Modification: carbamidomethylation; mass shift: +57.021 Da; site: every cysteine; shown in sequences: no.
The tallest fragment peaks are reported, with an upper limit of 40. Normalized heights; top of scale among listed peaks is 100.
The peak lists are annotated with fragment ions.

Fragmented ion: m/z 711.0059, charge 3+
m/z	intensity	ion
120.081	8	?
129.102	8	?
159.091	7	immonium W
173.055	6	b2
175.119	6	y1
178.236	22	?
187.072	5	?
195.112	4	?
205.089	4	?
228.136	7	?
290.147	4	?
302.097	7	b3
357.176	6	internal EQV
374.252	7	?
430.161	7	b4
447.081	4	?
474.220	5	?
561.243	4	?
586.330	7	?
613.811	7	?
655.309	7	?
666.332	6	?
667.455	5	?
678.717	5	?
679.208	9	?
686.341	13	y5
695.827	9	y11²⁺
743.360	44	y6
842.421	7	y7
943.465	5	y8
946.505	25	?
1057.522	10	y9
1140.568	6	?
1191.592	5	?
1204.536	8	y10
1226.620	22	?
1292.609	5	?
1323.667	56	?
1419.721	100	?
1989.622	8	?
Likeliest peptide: DGEQVVLWM[Oxidation]NTVGPYHNR
How sure: 99%
Modifications: oxidation on M9 | Calculated mass: 2129.9953 Da | Cleavages seen: 11 of 17 | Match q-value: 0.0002 | Protein: Transmembrane 9 superfamily member (LOC118269116, A0A9R0D4G3) | Species: Spodoptera frugiperda | Measured neutral mass: 2129.996 Da | Order taken from the database: D1-G2, V5-L7, P14-N17

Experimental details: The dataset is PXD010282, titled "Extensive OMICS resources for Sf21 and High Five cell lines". Species in the dataset: Spodoptera frugiperda and Trichoplusia ni. Sample conditions: strain: High Five; material: cells; extract: tryptic peptides, high pH reversed-phase prefractionated; method: MaxQuant Andromeda peak list, HCD FTMS. Protease: trypsin. Multiply charged fragments may be listed at their singly charged m/z, since the data were charge-deconvoluted.